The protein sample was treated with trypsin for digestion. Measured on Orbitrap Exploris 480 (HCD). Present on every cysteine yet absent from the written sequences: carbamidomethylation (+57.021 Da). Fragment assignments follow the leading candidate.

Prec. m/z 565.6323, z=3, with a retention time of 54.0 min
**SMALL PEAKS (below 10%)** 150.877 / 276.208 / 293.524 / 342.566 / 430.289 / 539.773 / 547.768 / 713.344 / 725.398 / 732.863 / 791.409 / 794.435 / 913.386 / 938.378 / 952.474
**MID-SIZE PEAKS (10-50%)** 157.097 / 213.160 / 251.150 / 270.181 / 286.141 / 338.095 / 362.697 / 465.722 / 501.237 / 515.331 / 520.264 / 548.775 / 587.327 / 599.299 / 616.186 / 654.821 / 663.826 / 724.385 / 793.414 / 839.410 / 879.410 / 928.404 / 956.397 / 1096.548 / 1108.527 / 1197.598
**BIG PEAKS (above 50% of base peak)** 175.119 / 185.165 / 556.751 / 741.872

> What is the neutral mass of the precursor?
Taking the proton mass 1.00728 off the m/z and then multiplying by 3 gives 1693.875 Da.

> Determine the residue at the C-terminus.
R, that is, arginine.

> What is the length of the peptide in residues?
Number of residues: 17.

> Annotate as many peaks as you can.
a2 at 185.165; y1 at 175.119; y15++ at 741.872; y12++ at 599.299; y13++ at 663.826; b2 at 213.160; y13-H2O++ at 654.821; y7 at 724.385; y11 at 1096.548; y8 at 839.410; b3 at 270.181; y6 at 587.327; VG internal at 157.097; y11++ at 548.775; y12 at 1197.598; GVE internal at 286.141; y7++ at 362.697; y10++ at 520.264; y15-H2O++ at 732.863; y16++ at 791.409; y11-H2O++ at 539.773

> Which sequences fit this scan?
{"LVGVETGSIDHGQGGLR": "high"}

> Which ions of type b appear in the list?
b2 and b3.

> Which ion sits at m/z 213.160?
m/z 213.160 is due to b2, that is, the first 2 residues (LV), charge 1+.

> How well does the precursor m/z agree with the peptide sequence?
m/z (calc) = 565.6322; error = +0.2 ppm.